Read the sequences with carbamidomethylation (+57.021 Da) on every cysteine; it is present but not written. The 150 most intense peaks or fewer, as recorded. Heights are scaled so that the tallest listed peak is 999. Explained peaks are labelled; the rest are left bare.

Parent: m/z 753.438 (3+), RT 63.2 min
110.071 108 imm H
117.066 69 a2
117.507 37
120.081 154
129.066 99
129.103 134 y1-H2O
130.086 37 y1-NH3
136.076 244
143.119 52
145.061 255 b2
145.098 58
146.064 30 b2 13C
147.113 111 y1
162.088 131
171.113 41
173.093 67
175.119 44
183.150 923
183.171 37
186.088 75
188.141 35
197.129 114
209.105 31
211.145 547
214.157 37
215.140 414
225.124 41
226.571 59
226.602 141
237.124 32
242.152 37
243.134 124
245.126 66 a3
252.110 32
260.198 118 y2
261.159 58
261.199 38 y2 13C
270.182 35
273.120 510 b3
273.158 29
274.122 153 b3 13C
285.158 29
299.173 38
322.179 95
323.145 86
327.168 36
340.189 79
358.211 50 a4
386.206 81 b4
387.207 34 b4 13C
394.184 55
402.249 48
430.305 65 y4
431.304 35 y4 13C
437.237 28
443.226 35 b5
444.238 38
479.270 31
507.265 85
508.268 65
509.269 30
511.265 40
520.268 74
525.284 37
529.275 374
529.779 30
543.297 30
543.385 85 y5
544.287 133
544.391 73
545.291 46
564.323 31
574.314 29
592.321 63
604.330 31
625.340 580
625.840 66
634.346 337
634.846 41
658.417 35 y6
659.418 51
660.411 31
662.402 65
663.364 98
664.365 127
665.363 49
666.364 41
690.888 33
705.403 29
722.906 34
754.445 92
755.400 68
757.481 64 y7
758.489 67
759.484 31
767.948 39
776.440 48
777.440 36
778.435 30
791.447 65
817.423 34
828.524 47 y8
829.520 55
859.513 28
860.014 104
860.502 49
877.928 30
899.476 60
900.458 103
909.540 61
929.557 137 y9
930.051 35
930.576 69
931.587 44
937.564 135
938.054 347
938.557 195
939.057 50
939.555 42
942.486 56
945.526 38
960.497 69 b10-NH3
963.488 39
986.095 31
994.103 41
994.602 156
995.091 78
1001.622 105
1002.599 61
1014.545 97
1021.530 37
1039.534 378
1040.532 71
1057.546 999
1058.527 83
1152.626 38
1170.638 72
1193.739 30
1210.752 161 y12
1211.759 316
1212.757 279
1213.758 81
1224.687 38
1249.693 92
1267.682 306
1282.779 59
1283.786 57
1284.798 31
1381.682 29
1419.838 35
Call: SGQIGVLANHAPIATAVDIGILK
ID confidence: 99%
Modifications: none; Peptide ends: one end was not made by the enzyme

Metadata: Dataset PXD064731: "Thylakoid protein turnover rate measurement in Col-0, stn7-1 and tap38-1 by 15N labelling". organism=Arabidopsis thaliana. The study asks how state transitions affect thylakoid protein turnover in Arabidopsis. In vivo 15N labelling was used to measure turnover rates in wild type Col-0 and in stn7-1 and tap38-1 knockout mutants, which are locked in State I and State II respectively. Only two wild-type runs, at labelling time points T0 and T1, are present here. Experimental condition: strain: Col-0; genotype: wild type; treatment: 15N metabolic labelling. Proteins were cut into peptides with trypsin. These are HCD spectra acquired on Orbitrap Exploris 240.